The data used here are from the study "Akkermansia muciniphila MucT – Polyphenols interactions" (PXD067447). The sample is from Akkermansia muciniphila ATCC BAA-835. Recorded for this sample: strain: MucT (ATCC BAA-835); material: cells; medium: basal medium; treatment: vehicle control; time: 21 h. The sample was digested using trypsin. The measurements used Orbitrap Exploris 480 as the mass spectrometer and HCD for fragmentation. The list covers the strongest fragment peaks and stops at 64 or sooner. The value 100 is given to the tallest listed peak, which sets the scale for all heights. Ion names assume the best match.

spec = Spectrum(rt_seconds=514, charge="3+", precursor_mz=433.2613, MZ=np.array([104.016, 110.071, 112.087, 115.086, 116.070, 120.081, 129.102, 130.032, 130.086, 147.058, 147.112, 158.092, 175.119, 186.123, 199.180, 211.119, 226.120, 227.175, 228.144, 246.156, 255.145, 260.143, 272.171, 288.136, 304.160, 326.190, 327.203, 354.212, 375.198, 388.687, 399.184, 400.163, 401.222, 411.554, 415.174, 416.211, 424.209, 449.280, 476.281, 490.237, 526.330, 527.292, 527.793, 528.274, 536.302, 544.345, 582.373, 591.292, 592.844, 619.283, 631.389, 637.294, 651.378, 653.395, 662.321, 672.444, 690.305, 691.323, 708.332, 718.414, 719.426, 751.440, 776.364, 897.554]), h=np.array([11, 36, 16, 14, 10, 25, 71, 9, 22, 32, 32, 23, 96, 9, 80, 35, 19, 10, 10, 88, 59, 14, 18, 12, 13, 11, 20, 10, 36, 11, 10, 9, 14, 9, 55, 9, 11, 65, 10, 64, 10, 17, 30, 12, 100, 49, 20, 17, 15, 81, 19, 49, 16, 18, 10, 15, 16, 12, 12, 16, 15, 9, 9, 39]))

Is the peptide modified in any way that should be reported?
Yes. On the peptide: propionamide on C3.

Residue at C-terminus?
Lysine, symbol K.

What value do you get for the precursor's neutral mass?
By the relation M = (m/z − 1.00728) × 3, M is 1296.762 Da.

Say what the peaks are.
147.11: y1 +K, 544.35: y5, 672.44: y6 +K, 897.55: y8 +PQ, 449.28: y8^2+, 536.30: y9^2+ +C[Propionamide], 592.84: y10^2+ +I, 227.18: b2 +LI, 401.22: b3 +C[Propionamide], 129.10: y1-18, 130.09: y1-17, 526.33: y5-18, 527.29: y9-18^2+, 527.79: y9-17^2+, 199.18: a2, 354.21: int PQK, 400.16: int C[Propionamide]PQ

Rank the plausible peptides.
LIC[Propionamide]PQKPATKK 90%